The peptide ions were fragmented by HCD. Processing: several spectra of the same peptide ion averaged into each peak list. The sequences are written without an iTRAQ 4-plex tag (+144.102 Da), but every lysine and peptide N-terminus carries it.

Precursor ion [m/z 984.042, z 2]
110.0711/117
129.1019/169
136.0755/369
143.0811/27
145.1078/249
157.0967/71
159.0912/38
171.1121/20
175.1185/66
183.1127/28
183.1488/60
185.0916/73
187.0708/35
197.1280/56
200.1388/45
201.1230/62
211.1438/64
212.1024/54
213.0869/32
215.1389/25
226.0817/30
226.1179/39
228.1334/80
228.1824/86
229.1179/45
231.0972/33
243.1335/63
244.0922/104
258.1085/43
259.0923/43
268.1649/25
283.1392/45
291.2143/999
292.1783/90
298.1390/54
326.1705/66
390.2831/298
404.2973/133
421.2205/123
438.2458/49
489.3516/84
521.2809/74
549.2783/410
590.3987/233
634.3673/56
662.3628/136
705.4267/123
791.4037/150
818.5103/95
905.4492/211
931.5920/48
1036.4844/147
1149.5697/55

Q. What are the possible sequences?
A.
1. FEQLENMIIDTVVK 99%

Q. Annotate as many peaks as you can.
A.
291.2143  y1
390.2831  y2
489.3516  y3
590.3987  y4
705.4267  y5
818.5103  y6
931.5920  y7
292.1783  b1
421.2205  b2
549.2783  b3
662.3628  b4
791.4037  b5
905.4492  b6
1036.4844  b7
1149.5697  b8
521.2809  a3
634.3673  a4
183.1127  internal TV-18
201.1230  internal TV
215.1389  internal LE-28
226.0817  internal EN-18
229.1179  internal ID
243.1335  internal LE
244.0922  internal EN
258.1085  internal EQ
145.1078  whole tag

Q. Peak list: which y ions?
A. y1, y2, y3, y4, y5, y6 and y7.

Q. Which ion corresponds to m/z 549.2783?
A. Ion b3 is the peak at m/z 549.2783: the first 3 residues (FEQ), charge 1+.

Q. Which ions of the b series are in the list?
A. b1, b2, b3, b4, b5, b6, b7 and b8.